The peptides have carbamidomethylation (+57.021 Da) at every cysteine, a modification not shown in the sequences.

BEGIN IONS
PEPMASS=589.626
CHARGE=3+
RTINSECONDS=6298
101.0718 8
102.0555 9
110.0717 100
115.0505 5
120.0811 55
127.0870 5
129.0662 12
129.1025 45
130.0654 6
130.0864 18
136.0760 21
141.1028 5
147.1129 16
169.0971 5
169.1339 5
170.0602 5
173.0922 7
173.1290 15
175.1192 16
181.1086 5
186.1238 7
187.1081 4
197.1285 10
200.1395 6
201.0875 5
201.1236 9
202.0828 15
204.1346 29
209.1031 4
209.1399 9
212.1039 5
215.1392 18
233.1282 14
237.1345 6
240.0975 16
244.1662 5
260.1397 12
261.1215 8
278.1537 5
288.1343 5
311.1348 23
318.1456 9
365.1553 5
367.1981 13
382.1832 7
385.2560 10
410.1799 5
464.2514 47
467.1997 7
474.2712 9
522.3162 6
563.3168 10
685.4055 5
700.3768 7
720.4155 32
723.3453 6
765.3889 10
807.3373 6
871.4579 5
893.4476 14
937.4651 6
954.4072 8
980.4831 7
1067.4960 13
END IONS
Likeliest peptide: SNAHGPNEFLHVPYGK
Match confidence: 0.99
Also possible: nothing close
Formula: C80H115N23O23 | Share of listed intensity explained: 63% | Organism: Bordetella bronchiseptica | Precursor neutral mass: 1765.856 Da | Order not shown by the fragments: S1-N2, A3-H4, P6-E8
Interpreted peaks: 102.0555 is Imm-E | 110.0717 is Imm-H | 120.0811 is Imm-F | 129.1025 is y1-H2O | 130.0864 is y1-NH3 | 136.0760 is Imm-Y | 147.1129 is y1 | 169.1339 is internal VP-CO | 181.1086 is internal AH-CO | 186.1238 is y2-H2O | 187.1081 is y2-NH3 | 197.1285 is internal VP | 202.0828 is b2 | 204.1346 is y2 | 209.1031 is internal AH | 209.1399 is internal HV-CO | 212.1039 is internal PN | 233.1282 is internal PY-CO | 237.1345 is internal HV | 261.1215 is internal PY | 318.1456 is internal PYG | 367.1981 is y3 | 382.1832 is a4 | 410.1799 is b4 | 464.2514 is y4 | 467.1997 is b5 | 563.3168 is y5 | 700.3768 is y6 | 807.3373 is b8 | 954.4072 is b9 | 1067.4960 is b10

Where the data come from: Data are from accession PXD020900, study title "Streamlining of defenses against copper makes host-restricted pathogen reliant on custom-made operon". Source organism: Bordetella bronchiseptica. Conditions of this sample: material: cells; medium: Stainer-Scholte medium. The enzyme used for digestion was trypsin. Acquisition instrument: Q Exactive.